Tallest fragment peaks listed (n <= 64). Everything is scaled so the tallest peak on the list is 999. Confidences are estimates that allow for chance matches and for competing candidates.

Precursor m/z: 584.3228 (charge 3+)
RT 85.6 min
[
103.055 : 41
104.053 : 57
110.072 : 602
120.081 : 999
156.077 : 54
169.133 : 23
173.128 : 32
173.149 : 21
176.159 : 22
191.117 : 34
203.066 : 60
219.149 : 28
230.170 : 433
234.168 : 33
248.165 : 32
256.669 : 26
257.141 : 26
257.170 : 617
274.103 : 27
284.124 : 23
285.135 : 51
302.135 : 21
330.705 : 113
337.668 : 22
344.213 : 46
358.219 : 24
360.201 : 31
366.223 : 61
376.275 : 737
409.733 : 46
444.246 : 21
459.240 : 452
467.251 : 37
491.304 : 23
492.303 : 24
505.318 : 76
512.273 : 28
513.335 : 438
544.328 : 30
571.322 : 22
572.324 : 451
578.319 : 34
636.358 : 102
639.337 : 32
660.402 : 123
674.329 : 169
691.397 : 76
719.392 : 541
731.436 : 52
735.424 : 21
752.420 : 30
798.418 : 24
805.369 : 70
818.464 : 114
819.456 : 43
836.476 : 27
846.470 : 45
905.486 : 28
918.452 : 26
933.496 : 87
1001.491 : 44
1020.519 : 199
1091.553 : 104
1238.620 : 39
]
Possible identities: {"[TMT6plex]-NDLFVSDAFHK[TMT6plex]": "99%"}
Elemental formula: C75[13C]8H125N17[15N]2O22
Theoretical neutral mass: 1749.9456 Da
Explained intensity: 84%
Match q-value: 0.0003
Observed mass: 1749.947 Da
Assigned peaks:
120.081	imm. F
376.275	y1
257.170	y2^2
110.072	imm. H
719.392	b4
459.240	b2
572.324	b3
513.335	y2
230.170	tag ion
1020.519	b7
660.402	y3
818.464	b5
330.705	y3^2
1091.553	b8
933.496	y6
691.397	a4
366.223	y4^2
203.066	int SD
731.436	y4
285.135	int FH
344.213	b1
846.470	y5
1238.620	b9
467.251	y6^2
578.319	p-H2O^3
544.328	a3
905.486	b6
274.103	int SDA
257.141	int FH-CO
284.124	int VSD-H2O
302.135	int VSD
Further peaks fit a co-eluting peptide: [TMT6plex]-SNQDMLTVMEK[TMT6plex] (3+), giving y2 505.318, y3 636.358, b4 674.329, y4 735.424, b5 805.369, y5 836.476, b6 918.452

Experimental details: Sample from Canis lupus familiaris. Recorded for this sample: material: cerebrospinal fluid. Proteolysis: trypsin. Instrument = Q Exactive Plus.